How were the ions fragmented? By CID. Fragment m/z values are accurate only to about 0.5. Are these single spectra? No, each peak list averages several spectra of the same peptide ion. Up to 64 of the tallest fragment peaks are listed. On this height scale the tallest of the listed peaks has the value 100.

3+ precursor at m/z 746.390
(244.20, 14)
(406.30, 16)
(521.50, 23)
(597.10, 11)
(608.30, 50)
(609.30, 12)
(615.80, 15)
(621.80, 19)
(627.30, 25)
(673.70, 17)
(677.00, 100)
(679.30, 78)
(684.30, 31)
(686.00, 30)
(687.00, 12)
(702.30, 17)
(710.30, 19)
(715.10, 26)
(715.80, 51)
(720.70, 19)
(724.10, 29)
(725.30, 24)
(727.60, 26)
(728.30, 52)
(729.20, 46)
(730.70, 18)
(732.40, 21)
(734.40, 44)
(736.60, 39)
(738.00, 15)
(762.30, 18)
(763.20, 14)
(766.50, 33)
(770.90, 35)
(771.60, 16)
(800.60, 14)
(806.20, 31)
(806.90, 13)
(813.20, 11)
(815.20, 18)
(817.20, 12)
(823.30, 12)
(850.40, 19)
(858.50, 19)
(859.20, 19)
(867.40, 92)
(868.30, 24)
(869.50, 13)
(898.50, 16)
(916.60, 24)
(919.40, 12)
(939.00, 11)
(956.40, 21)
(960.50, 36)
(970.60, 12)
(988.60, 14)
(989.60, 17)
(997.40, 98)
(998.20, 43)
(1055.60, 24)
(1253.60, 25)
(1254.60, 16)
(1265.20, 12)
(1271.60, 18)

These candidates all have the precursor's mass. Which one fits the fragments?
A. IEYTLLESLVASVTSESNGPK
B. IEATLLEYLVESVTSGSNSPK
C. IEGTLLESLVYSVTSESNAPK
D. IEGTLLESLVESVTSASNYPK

Option D.

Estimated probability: 0.99
Explained peaks: 244.20: y(2)+, 608.30: y(5)+, 609.30: y(5)+ isotope, 627.30: b(6)+ or b(12)-H2O++, 677.00: b(13)-H2O++, 679.30: y(6)+, 686.00: b(13)++, 727.60: b(14)-H2O++, 732.40: y(14)-H2O++, 736.60: b(14)++, 766.50: y(7)+, 770.90: b(15)-H2O++, 806.20: y(15)++, 859.20: b(17)++, 867.40: y(8)+, 868.30: y(8)+ isotope, 956.40: b(9)+, 988.60: b(19)-H2O++, 997.40: b(19)++, 1055.60: b(10)+, 1271.60: b(12)+